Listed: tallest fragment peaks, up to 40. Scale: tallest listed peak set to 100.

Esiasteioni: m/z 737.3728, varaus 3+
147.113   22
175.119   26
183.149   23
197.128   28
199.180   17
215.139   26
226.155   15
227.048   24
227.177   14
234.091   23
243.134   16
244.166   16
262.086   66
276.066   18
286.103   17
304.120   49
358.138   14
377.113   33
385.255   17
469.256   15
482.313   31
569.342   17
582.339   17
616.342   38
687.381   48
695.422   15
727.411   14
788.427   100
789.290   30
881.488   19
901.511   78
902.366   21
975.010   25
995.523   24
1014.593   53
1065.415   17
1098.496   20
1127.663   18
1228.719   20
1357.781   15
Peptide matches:
* TC[Carbamidomethyl]DFDTLETLLLTASERPK	confident
Chemical formula: C95H156N24O34S; Precursor error: +1.3 ppm; Source protein: UDP-glucose ceramide glucosyltransferase-like 1 (UGGT1, A0AAA9TE87); Residues: 158-176; Precursor neutral mass: 2209.097 Da; Stretches of unproven order: T1-C2, F4-L7, T9-L10, S15-R17
Peak labels:
147.113   22 y1
175.119   26 ?
183.149   23 ?
197.128   28 int TL-H2O
199.180   17 int LL-CO
215.139   26 int TL
226.155   15 y2-H2O
227.048   24 ?
227.177   14 int LL
234.091   23 a2
243.134   16 int LE
244.166   16 y2
262.086   66 b2
276.066   18 int C[Carbamidomethyl]D
286.103   17 ?
304.120   49 ?
358.138   14 ?
377.113   33 b3
385.255   17 ?
469.256   15 ?
482.313   31 ?
569.342   17 ?
582.339   17 ?
616.342   38 y5
687.381   48 y6
695.422   15 ?
727.411   14 y13-NH3^2
788.427   100 y7
789.290   30 ?
881.488   19 ?
901.511   78 y8
902.366   21 ?
975.010   25 y17^2
995.523   24 ?
1014.593   53 y9
1065.415   17 b9-H2O
1098.496   20 ?
1127.663   18 ?
1228.719   20 y11
1357.781   15 y12

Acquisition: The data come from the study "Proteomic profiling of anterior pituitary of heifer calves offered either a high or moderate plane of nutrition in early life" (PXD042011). Sample origin: Bos taurus. Cleavage enzyme: trypsin. Acquisition details: instrument Q Exactive HF, fragmentation HCD.